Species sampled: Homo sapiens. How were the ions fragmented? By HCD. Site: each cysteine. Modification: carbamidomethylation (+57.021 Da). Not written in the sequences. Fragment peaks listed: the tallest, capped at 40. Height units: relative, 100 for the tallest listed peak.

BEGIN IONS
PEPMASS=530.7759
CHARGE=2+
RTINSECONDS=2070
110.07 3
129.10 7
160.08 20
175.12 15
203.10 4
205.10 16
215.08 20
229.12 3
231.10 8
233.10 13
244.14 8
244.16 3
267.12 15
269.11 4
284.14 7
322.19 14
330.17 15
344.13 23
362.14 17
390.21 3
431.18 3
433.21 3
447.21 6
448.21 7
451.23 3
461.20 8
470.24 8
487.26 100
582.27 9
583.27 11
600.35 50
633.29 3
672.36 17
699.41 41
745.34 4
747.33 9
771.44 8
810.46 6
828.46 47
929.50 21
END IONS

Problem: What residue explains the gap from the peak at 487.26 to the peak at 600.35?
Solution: The peaks are 113.09 apart, matching leucine or isoleucine (L/I) with residue mass 113.08.

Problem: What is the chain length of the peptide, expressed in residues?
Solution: Length: 9 residues.

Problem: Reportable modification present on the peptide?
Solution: None to report.

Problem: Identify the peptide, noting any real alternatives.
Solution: MTEVLPSQR
Confidence in the match: 99%
Close rivals: none

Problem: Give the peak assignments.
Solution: {"175.12": "y1", "390.21": "y3", "487.26": "y4", "244.14": "y4^2+", "600.35": "y5", "699.41": "y6", "828.46": "y7", "929.50": "y8", "233.10": "b2", "362.14": "b3", "461.20": "b4", "470.24": "y4-NH3", "215.08": "b2-H2O", "344.13": "b3-H2O", "205.10": "a2", "433.21": "a4", "203.10": "internal TE-CO", "229.12": "internal EV", "231.10": "internal TE", "330.17": "internal TEV"}

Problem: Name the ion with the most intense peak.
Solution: It is y4 at m/z 487.26: the last 4 residues (PSQR), charge 1+.